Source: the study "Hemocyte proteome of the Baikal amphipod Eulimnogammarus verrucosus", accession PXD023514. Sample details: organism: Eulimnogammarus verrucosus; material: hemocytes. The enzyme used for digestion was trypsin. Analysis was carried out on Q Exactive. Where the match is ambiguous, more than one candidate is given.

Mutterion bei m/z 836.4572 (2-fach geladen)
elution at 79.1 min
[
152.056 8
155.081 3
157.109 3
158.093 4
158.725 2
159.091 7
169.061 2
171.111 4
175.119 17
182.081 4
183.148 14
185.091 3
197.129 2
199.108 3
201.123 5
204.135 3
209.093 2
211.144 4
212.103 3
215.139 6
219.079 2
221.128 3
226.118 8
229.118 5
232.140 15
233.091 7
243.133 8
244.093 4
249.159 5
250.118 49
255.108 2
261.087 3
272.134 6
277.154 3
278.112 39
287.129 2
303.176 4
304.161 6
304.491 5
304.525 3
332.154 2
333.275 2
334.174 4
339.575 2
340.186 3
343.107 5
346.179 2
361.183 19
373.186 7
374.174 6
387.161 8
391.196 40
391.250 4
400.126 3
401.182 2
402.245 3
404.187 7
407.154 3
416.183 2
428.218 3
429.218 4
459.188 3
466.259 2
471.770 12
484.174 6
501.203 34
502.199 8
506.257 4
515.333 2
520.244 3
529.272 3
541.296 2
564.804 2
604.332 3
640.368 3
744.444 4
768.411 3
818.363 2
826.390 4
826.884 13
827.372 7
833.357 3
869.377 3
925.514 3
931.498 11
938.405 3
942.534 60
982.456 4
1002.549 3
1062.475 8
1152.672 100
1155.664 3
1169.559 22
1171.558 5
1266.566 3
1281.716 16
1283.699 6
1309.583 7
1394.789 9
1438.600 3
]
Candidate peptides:
#1 NYLEPIPTTQLVQR [0.99]
Mods: none
Molecular formula: C75H122N20O23
Calculated mass: 1670.8992 Da
Error: +0.4 ppm
Cleavages seen: 9 of 13
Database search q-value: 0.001
Precursor neutral mass: 1670.900 Da
Residues whose order the peaks leave open: N1-Y2, P5-I6, P7-T8, T9-Q10
Fragment matches: 175.119 [y(1)+ +R]; 303.176 [y(2)+ +Q]; 402.245 [y(3)+ +V]; 515.333 [y(4)+ +L]; 744.444 [y(6)+ +TQ]; 942.534 [y(8)+ +PT]; 471.770 [y(8)++]; 1152.672 [y(10)+ +PI]; 1281.716 [y(11)+ +E]; 1394.789 [y(12)+ +L]; 278.112 [b(2)+ +NY]; 391.196 [b(3)+ +L]; 520.244 [b(4)+ +E]; 157.109 [y(1)-H2O+]; 158.093 [y(1)-NH3+]; 925.514 [y(8)-NH3+]; 261.087 [b(2)-NH3+]; 373.186 [b(3)-H2O+]; 374.174 [b(3)-NH3+]; 250.118 [a(2)+]; 171.111 [int PT-CO]; 183.148 [int PI-CO]; 199.108 [int PT]; 211.144 [int PI]; 215.139 [int LE-CO]; 243.133 [int LE]; 249.159 [int YL-CO]; 277.154 [int YL]; 340.186 [int LEP]; 541.296 [int PTTQL]; 640.368 [int PTTQLV]